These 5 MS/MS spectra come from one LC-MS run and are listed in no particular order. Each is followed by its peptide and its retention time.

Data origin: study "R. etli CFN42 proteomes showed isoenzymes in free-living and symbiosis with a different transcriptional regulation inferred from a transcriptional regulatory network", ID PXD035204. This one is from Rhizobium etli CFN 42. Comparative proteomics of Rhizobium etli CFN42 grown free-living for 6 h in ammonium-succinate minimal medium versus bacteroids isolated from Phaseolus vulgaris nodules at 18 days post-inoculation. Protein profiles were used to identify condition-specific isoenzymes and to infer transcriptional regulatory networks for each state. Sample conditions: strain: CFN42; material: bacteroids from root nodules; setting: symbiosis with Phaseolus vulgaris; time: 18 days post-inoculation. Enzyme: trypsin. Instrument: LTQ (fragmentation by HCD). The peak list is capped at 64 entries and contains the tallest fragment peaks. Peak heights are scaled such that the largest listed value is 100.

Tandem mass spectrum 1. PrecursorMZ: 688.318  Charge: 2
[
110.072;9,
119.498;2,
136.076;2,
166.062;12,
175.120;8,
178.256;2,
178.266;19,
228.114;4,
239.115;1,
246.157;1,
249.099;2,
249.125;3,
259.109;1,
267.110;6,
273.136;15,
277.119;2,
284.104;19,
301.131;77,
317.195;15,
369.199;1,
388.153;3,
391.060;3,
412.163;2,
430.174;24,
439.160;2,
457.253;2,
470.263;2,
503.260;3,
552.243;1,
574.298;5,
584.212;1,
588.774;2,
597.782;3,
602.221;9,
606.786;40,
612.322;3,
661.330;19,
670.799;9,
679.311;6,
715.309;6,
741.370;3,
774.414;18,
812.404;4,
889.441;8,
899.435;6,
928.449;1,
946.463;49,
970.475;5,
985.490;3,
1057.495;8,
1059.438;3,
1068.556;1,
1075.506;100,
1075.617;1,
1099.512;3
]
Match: YHEGDISAADAAR
Estimated confidence: 99%
Fragment ions: imm. H = 110.072; imm. Y = 136.076; y1 = 175.120; internal-HE-28 = 239.115; y2 = 246.157; internal-HE-18 = 249.099; internal-HE = 267.110; a2 = 273.136; b2 = 301.131; y3 = 317.195; b3-18 = 412.163; b3 = 430.174; internal-HEGD = 439.160; y5 = 503.260; y6 = 574.298; b5-18 = 584.212; y12-18^2 = 597.782; b5 = 602.221; y12^2 = 606.786; y7 = 661.330; p-18^2 = 679.311; b6 = 715.309; y8 = 774.414; y9 = 889.441; y10-18 = 928.449; y10 = 946.463; y11-18 = 1057.495; b10 = 1059.438; y11 = 1075.506
Retention time: 43.8 min

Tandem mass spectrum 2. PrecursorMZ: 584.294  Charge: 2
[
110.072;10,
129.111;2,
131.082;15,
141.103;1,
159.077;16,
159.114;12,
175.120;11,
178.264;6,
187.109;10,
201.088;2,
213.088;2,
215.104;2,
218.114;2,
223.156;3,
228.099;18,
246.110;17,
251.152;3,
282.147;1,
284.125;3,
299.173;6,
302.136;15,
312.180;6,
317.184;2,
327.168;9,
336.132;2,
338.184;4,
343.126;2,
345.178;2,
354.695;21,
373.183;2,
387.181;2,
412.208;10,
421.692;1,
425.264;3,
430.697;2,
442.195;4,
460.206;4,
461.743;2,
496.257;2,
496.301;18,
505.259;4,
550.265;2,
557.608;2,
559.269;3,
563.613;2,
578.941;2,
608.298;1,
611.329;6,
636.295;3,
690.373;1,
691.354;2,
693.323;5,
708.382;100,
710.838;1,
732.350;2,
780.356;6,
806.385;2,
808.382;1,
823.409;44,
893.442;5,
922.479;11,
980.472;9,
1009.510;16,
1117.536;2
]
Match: SASVDPDAIHR
Estimated confidence: 99%
Fragment ions: imm. H = 110.072; a2 = 131.082; b2 = 159.077; internal-SV-28 = 159.114; y1 = 175.120; internal-SV = 187.109; internal-DP = 213.088; internal-VD = 215.104; a3 = 218.114; b3-18 = 228.099; b3 = 246.110; internal-PDA = 284.125; internal-SVD = 302.136; y2 = 312.180; a4 = 317.184; b4-18 = 327.168; b4 = 345.178; y6^2 = 354.695; y7^2 = 412.208; y3 = 425.264; b5-18 = 442.195; b5 = 460.206; y8^2 = 461.743; y9-18^2 = 496.257; y4 = 496.301; y9^2 = 505.259; y5 = 611.329; y6-18 = 690.373; y6-17 = 691.354; y6 = 708.382; y7-17 = 806.385; y7 = 823.409; y8 = 922.479; y9 = 1009.510
Apparently also in the isolation window: HLM(+15.99)THHSLSPEEYR, charge 3, m/z 584.94; its peaks: b2 = 251.152; y2 = 338.184; b5 = 636.295; y5 = 693.323; y6 = 780.356; y7 = 893.442; y8 = 980.472; y9 = 1117.536
Retention time: 41.7 min

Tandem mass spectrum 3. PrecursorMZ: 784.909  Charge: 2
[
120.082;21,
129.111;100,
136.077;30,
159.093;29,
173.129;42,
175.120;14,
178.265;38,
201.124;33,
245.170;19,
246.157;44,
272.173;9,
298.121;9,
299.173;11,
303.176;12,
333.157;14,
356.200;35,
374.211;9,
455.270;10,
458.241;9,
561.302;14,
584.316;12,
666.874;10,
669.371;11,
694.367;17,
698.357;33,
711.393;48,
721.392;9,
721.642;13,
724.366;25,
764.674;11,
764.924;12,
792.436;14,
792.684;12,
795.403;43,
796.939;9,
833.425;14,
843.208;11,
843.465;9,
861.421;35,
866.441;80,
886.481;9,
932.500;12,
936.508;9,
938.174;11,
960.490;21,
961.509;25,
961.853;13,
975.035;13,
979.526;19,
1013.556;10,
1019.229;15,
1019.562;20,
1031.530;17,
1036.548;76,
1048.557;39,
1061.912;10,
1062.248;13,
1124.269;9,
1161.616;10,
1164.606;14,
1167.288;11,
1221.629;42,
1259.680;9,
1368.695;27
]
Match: TVFGQGLAAYTVDAR
Estimated confidence: 99%
Fragment ions: imm. F = 120.082; imm. Y = 136.077; a2 = 173.129; y1 = 175.120; b2 = 201.124; y2 = 246.157; internal-QGL = 299.173; internal-FGQ = 333.157; y5 = 561.302; y6 = 724.366; y7 = 795.403; y8 = 866.441; y9-18 = 961.509; y9 = 979.526; y10 = 1036.548; y11 = 1164.606; y12 = 1221.629; y13 = 1368.695
Retention time: 130.8 min

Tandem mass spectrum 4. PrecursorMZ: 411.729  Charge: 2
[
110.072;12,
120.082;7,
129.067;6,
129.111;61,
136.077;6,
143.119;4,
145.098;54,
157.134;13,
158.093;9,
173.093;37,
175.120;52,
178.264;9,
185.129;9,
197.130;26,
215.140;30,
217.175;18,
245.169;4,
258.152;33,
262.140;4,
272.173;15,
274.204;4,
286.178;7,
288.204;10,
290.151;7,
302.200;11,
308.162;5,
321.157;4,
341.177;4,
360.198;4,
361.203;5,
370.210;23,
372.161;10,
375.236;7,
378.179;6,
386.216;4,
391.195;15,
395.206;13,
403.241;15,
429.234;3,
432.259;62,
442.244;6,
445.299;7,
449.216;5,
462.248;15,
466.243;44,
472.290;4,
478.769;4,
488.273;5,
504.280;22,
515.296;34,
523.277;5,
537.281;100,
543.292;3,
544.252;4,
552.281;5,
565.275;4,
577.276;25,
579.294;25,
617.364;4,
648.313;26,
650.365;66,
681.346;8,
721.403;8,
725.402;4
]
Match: TAIAAGYR
Estimated confidence: 99%
Fragment ions: imm. Y = 136.077; a2 = 145.098; y1-17 = 158.093; b2 = 173.093; y1 = 175.120; b3 = 286.178; y2-17 = 321.157; y7^2 = 361.203; y3-17 = 378.179; y3 = 395.206; y4-17 = 449.216; y4 = 466.243; y5 = 537.281; y6 = 650.365; y7 = 721.403
Retention time: 41.3 min

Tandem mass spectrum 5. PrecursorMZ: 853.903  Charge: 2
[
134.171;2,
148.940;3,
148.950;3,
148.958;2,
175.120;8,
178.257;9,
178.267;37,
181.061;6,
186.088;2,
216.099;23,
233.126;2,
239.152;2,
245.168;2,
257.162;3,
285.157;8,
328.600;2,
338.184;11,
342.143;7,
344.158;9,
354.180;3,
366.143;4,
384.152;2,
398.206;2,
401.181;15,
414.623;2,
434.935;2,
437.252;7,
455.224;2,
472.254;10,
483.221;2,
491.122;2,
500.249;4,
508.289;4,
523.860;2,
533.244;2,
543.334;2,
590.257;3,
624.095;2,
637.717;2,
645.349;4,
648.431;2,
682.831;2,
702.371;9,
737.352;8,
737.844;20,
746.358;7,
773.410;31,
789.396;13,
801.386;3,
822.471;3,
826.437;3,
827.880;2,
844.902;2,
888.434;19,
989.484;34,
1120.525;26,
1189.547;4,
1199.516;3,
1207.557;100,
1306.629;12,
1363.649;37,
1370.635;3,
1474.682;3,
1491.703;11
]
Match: SQQGVSMTDAGHAVYR
Estimated confidence: 99%
Fragment ions: y1 = 175.120; internal-QG = 186.088; b2 = 216.099; internal-QGV = 285.157; y2 = 338.184; b3 = 344.158; b4-17 = 384.152; b4 = 401.181; y3 = 437.252; a5 = 472.254; b5-17 = 483.221; b5 = 500.249; y4 = 508.289; y5 = 645.349; y6 = 702.371; y14-18^2 = 737.352; y14-17^2 = 737.844; y14^2 = 746.358; y7 = 773.410; y15-18^2 = 801.386; p-18^2 = 844.902; y8 = 888.434; y9 = 989.484; y10 = 1120.525; y11-18 = 1189.547; b12 = 1199.516; y11 = 1207.557; y12 = 1306.629; y13 = 1363.649; y14-17 = 1474.682; y14 = 1491.703
Retention time: 60.8 min